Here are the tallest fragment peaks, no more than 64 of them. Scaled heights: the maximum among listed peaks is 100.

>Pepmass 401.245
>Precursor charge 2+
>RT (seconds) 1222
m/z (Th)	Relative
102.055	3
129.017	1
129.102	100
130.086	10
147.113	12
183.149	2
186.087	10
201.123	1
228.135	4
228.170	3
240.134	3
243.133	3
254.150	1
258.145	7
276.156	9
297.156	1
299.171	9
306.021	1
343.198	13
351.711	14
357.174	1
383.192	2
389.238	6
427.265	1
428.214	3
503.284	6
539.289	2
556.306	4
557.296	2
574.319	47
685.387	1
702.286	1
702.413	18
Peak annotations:
| m/z | ion |
|---|---|
| 147.113 | y1 |
| 276.156 | y2 |
| 389.238 | y3 |
| 503.284 | y4 |
| 574.319 | y5 |
| 702.413 | y6 |
| 351.711 | y6^2 |
| 228.170 | b2 |
| 129.102 | y1-18 |
| 130.086 | y1-17 |
| 258.145 | y2-18 |
| 556.306 | y5-18 |
| 557.296 | y5-17 |
| 685.387 | y6-17 |
| 343.198 | y6-17^2 |
| 186.087 | int. AN |
| 228.135 | int. NL |
| 243.133 | int. LE |
| 299.171 | int. ANL |
| 357.174 | int. NLE |
| 427.265 | int. KANL |
| 428.214 | int. ANLE |
| 102.055 | immonium E |
Top hit: VKANLEK 99%
Modified residues: none; Share of listed intensity explained: 95%; Source protein: Myosin-9 (MYH9, P35579); Observed mass: 800.475 Da; Residues the ladder does not order: none

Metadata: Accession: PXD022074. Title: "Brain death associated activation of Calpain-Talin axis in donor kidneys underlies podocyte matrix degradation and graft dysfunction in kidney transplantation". The sample originates from Homo sapiens. Protein cleavage by trypsin. These spectra were measured on Q Exactive HF.